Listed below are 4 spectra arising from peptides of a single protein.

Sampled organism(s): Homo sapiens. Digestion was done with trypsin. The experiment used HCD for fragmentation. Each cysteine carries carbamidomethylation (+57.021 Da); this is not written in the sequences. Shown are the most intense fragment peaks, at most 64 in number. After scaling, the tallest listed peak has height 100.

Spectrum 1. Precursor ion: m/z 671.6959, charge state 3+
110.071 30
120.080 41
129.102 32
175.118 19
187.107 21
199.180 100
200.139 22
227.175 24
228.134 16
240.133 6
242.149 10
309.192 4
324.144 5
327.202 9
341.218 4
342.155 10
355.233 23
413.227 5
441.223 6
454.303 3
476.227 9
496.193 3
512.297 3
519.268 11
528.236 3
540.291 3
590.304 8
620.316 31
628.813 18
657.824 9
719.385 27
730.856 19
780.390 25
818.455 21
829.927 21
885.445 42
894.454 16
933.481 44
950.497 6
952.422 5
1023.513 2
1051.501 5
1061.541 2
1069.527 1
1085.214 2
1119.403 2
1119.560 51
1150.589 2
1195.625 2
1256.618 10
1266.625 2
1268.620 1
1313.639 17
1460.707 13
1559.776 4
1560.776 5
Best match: LIQVVFGHWDVVTCLAR
Posterior probability: 0.99
Ion assignments:
199.18	a2
1119.56	y9
933.48	y8
885.45	y15-NH3²⁺
120.08	imm F
620.32	y5
110.07	imm H
719.39	y6
780.39	y13²⁺
227.18	b2
355.23	b3
200.14	int(QV-CO)
818.46	y7
829.93	y14²⁺
730.86	y12²⁺
175.12	y1
628.81	y10²⁺
1313.64	y11
228.13	int(QV)
1460.71	y12
519.27	y4
342.16	int(FGH)
242.15	int(IQ)
1256.62	y10
327.20	int(QVV)
950.50	y16²⁺
441.22	int(VFGH)
1560.78	y13 13C
324.14	int(HW)
1559.78	y13
341.22	int(IQV)
496.19	int(GHWD)
454.30	b4
528.24	int(FGHW)
1195.63	b10

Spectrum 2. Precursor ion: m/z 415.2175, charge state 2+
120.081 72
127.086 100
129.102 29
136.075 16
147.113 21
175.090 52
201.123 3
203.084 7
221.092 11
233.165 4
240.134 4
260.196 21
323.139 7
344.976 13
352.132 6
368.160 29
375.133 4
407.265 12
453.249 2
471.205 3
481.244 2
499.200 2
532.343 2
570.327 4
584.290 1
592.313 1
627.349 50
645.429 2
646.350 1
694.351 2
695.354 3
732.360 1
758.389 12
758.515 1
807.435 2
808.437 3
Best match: AMGYFLK
Posterior probability: 0.99
Ion assignments:
120.08	imm F
175.09	a2
627.35	y5
368.16	int(GYF)
129.10	y1-H2O
147.11	y1
260.20	y2
136.08	imm Y
407.27	y3
758.39	y6
221.09	int(GY)
203.08	b2
352.13	int(MGY)
570.33	y4
481.24	int(GYFL)
499.20	int(MGYF)

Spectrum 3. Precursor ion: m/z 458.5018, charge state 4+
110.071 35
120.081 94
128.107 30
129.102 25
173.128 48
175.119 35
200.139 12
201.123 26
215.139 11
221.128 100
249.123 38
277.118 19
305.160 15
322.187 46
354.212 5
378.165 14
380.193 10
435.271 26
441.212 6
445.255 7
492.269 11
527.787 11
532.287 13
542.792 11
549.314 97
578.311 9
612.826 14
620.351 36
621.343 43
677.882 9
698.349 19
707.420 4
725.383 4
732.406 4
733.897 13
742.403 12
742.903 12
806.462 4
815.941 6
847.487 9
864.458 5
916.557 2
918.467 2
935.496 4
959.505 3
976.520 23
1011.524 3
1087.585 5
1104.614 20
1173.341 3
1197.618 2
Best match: VTFEIHKENLANIFR
Posterior probability: 0.99
Ion assignments:
221.13	int(TF-CO)
549.31	y4
120.08	imm F
173.13	a2
322.19	y2
621.34	y10²⁺
249.12	int(TF)
620.35	y5
110.07	imm H
175.12	y1
435.27	y3
201.12	b2
976.52	y8
1104.61	y9
277.12	int(FE)
305.16	y2-NH3
612.83	y10-NH3²⁺
378.17	int(TFE)
532.29	y4-NH3
733.90	y12-NH3²⁺
742.90	y12²⁺ 13C
742.40	y12²⁺
380.19	int(EIH)
677.88	y11²⁺
815.94	y13²⁺
1087.59	y9-NH3

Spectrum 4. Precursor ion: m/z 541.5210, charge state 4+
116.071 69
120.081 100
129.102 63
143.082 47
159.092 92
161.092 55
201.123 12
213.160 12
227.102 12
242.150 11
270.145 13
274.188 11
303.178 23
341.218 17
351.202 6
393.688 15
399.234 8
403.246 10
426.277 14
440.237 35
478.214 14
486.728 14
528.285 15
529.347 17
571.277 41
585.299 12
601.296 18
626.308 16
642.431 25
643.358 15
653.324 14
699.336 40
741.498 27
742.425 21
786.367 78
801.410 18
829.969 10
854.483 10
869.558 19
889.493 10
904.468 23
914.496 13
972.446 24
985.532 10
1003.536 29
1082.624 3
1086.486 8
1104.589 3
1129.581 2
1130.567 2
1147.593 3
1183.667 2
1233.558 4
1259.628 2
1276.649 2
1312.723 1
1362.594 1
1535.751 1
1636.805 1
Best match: STVFRIPEFNWSQMHQR
Posterior probability: 0.99
Ion assignments:
120.08	imm F
159.09	imm W
786.37	y6
161.09	a2
571.28	y4
699.34	y5
440.24	y3
972.45	y7
303.18	y2
393.69	y6²⁺
478.21	y7-NH3²⁺
486.73	y7²⁺
270.15	b3-H2O
227.10	int(PE)
201.12	int(TV)
403.25	int(VFR)
1086.49	y8
1233.56	y9
1362.59	y10

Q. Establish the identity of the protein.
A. Lipopolysaccharide-responsive and beige-like anchor protein (LRBA, P50851).